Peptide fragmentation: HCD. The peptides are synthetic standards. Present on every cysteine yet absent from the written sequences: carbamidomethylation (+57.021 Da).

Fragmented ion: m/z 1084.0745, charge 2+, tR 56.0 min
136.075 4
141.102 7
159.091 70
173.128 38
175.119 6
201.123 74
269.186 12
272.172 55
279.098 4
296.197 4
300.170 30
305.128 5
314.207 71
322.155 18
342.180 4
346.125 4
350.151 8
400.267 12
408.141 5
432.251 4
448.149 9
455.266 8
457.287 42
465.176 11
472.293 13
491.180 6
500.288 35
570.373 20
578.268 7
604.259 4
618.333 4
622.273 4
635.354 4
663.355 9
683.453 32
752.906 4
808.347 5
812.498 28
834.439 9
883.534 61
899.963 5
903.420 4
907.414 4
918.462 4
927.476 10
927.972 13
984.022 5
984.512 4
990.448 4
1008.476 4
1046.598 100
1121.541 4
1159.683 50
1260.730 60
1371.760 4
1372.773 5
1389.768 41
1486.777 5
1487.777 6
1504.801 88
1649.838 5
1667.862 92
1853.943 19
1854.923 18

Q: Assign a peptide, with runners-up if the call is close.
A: SLLWYDETLYAELLGKPR
Est. probability: 0.99

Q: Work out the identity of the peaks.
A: {"175.119": "y1", "272.172": "y2", "400.267": "y3", "457.287": "y4", "570.373": "y5", "683.453": "y6", "812.498": "y7", "883.534": "y8", "1046.598": "y9", "1159.683": "y10", "1260.730": "y11", "1389.768": "y12", "1504.801": "y13", "752.906": "y13^2", "1667.862": "y14", "834.439": "y14^2", "1853.943": "y15", "927.476": "y15^2", "984.022": "y16^2", "201.123": "b2", "314.207": "b3", "500.288": "b4", "663.355": "b5", "907.414": "b7", "1008.476": "b8", "1121.541": "b9", "1371.760": "y12-18", "1486.777": "y13-18", "1487.777": "y13-17", "1649.838": "y14-18", "918.462": "y15-18^2", "296.197": "b3-18", "990.448": "b8-18", "173.128": "a2", "472.293": "a4", "635.354": "a5", "279.098": "int(YD)", "300.170": "int(LW)", "322.155": "int(WY-28)", "346.125": "int(DET)", "350.151": "int(WY)", "408.141": "int(YDE)", "465.176": "int(WYD)", "136.075": "immonium Y", "159.091": "immonium W", "927.972": "y15^2+i", "1372.773": "y12-18+i"}

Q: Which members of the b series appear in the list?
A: b2, b3, b4, b5, b7, b8 and b9.

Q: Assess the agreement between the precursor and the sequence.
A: From the calculated m/z, 1084.0753, an error of -0.8 ppm follows.

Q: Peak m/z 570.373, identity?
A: The peak at m/z 570.373 is y5: the last 5 residues (LGKPR), charge 1+.

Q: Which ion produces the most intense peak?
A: m/z 1046.598 is assigned as y9, that is, the last 9 residues (YAELLGKPR), charge 1+.